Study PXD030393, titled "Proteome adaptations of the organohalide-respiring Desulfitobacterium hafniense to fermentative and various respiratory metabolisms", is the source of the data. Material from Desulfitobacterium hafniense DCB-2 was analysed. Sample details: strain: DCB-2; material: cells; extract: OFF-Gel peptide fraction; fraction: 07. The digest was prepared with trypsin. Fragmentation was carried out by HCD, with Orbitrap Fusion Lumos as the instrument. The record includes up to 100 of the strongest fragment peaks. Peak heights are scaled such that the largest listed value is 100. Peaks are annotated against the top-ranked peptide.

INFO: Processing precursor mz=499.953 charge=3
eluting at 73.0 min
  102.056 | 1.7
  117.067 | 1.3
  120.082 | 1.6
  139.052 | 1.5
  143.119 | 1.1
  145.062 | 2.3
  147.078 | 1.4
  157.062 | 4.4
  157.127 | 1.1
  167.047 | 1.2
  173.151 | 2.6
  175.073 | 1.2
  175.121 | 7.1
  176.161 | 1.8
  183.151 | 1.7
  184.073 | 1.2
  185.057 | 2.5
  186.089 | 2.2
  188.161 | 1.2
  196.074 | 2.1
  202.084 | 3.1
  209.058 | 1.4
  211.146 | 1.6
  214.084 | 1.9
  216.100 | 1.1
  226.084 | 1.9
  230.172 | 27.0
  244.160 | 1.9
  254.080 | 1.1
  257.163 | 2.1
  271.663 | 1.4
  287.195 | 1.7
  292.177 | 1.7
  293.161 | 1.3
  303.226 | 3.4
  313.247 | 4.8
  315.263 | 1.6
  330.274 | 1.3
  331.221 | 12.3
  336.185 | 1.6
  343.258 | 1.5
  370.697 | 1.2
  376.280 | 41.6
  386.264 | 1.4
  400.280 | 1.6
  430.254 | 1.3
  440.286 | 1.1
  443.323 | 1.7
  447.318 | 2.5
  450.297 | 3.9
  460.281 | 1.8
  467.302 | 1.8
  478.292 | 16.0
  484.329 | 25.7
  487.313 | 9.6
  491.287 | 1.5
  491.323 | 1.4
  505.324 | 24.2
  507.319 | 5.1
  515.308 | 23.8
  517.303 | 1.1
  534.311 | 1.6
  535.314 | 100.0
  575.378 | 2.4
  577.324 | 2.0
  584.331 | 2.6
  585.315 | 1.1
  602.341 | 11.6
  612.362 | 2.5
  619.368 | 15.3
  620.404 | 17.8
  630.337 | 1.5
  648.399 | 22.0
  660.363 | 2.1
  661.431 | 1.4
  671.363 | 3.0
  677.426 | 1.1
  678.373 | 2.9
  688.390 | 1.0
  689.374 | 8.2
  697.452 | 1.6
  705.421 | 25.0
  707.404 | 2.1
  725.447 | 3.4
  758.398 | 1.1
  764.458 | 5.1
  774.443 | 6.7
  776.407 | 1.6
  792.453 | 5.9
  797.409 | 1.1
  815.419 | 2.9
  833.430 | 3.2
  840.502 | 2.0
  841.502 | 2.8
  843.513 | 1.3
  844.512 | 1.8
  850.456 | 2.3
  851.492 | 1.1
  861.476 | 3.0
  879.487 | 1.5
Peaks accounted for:
102.056: imm E
117.067: int. GS-CO
120.082: imm F
145.062: int. GS
147.078: int. SS-CO
157.062: int. SS-H2O
175.073: int. SS
184.073: int. SN-H2O
202.084: int. SN
230.172: intact tag
244.160: y2-H2O++
303.226: a1
331.221: b1
376.280: y1
450.297: a2
460.281: b2-H2O
478.292: b2
487.313: y2-H2O
505.324: y2
507.319: a3
517.303: b3-H2O
535.314: b3
602.341: y3-NH3
619.368: y3
620.404: a4
648.399: b4
677.426: a5
688.390: y4-H2O
689.374: y4-NH3
705.421: b5
764.458: a6
774.443: b6-H2O
776.407: y5-NH3
792.453: b6
833.430: y6-NH3
850.456: y6
851.492: a7
861.476: b7-H2O
879.487: b7
Proposed sequence: [+229.1629]-TFGIGSSNEK[+229.1629], 99%
Elemental formula: C60[13C]8H110N14[15N]2O21; Theoretical neutral mass: 1496.8241 Da; Cleavages seen: 9 of 9; Neutral mass: 1496.837 Da; Order not fixed by the main ion series: none